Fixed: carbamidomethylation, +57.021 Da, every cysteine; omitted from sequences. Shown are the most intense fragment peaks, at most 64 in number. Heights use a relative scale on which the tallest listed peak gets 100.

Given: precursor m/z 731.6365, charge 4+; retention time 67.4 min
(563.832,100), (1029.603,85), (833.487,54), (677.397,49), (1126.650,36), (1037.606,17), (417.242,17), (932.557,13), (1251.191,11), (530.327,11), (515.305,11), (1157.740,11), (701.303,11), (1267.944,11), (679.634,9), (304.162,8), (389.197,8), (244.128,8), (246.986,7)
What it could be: {"DKEGKVFYSITGQGADTPPVGVFIIER": "90%"}
Modified residues: none | Elemental formula: C133H207N33O41 | Calculated monoisotopic mass: 2922.5127 Da | Intensity explained: 82% | Neutral mass: 2922.517 Da
Interpreted peaks: b2 244.13; y2 304.16; y3 417.24; y9++ 515.31; y4 530.33; y10++ 563.83; y5 677.40; y7 833.49; y8 932.56; y9 1029.60; y10 1126.65

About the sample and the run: The specimen is from Homo sapiens. Recorded for this sample: material: urine; method: MStern blot, Q Exactive, 75 min gradient, DDA. The proteins were cleaved with trypsin. Fragmented using HCD.